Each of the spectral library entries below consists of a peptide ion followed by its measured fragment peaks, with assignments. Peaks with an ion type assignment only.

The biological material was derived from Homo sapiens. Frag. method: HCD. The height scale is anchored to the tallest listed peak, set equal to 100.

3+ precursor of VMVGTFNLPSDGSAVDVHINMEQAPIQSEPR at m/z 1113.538
[203.121,11] a2
[231.116,15] b2
[272.172,13] y2
[488.249,8] b5
[825.407,5] y14^2
[826.440,24] y7
[844.441,6] b8-H2O
[862.450,13] b8
[874.949,6] y15^2
[897.482,10] y8
[981.994,6] y17^2
[1025.535,8] y9
[1089.533,14] y20^2
[1154.573,9] y10
[1190.564,6] y22^2
[1230.587,15] y23-NH3^2
[1239.096,100] y23^2
[1285.624,7] y11
[1295.646,15] y24^2
[1352.647,16] y25^2
[1399.667,22] y12
[1426.190,8] b27^2
[1505.236,10] y28^2
[1512.751,10] y13
[1649.804,19] y14
[1748.860,10] y15
[1863.885,5] y16
Match probability: 99%

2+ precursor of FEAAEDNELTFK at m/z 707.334
[115.087,4] AA-CO internal
[120.081,78] immonium F
[129.103,6] y1-H2O
[130.086,2] y1-NH3
[143.082,7] AA internal
[147.113,9] y1
[173.093,4] EA-CO internal
[201.088,6] EA internal
[249.124,100] a2
[254.115,1] EAA-H2O internal
[272.124,4] EAA internal
[276.171,2] y2-H2O
[277.119,91] b2
[294.183,15] y2
[330.145,1] b3-H2O
[348.156,37] b3
[359.122,4] EDN internal
[391.200,1] a4
[395.230,20] y3
[419.192,2] b4
[488.165,2] EDNE internal
[508.315,14] y4
[637.360,5] y5
[751.401,14] y6
[866.431,30] y7
[977.463,6] y8-H2O
[995.472,38] y8
[1066.509,40] y9
[1119.538,4] y10-H2O
[1120.516,4] y10-NH3
[1137.548,79] y10
[1248.575,4] y11-H2O
[1266.588,7] y11
Match probability: 99%